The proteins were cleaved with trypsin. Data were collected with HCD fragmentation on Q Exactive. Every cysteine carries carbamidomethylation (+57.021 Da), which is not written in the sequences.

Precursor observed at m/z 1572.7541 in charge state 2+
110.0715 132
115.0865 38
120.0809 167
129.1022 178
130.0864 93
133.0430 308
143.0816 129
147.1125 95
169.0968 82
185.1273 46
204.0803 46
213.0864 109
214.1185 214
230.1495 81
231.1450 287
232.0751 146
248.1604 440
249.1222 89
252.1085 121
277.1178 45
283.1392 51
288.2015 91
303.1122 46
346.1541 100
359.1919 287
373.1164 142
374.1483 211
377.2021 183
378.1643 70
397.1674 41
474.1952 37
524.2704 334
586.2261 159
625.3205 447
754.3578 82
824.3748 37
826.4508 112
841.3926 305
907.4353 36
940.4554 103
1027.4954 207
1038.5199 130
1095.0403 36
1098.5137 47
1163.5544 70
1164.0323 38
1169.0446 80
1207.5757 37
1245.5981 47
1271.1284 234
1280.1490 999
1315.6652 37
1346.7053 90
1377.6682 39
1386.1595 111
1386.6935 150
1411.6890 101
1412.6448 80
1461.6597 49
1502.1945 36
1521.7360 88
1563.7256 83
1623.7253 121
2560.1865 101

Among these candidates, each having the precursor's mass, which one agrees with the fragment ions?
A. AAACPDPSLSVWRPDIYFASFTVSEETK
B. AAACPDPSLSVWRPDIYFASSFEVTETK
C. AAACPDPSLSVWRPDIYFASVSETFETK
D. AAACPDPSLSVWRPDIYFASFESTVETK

Answer: C
Ion matches (b and y): 16 for A, 16 for B, 20 for C and 16 for D.

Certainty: 0.99
What each peak is: {"147.1125": "y1", "248.1604": "y2", "377.2021": "y3", "524.2704": "y4", "625.3205": "y5", "754.3578": "y6", "841.3926": "y7", "940.4554": "y8", "1027.4954": "y9", "1098.5137": "y10", "1245.5981": "y11", "1521.7360": "y13", "1038.5199": "y17²⁺", "1280.1490": "y22²⁺", "1386.1595": "y24²⁺", "143.0816": "b2", "214.1185": "b3", "374.1483": "b4", "586.2261": "b6", "1411.6890": "b13", "129.1022": "y1-H2O", "130.0864": "y1-NH3", "230.1495": "y2-H2O", "359.1919": "y3-H2O", "824.3748": "y7-NH3", "1271.1284": "y22-H2O²⁺", "1377.6682": "y24-NH3²⁺", "115.0865": "a2", "346.1541": "a4", "1563.7256": "parent-H2O²⁺", "204.0803": "internal AC-CO", "213.0864": "internal PD", "232.0751": "internal AC", "249.1222": "internal TF", "277.1178": "internal FE", "303.1122": "internal AAC", "373.1164": "internal CPD", "378.1643": "internal ETF", "120.0809": "imm. F", "133.0430": "imm. C(cam)"}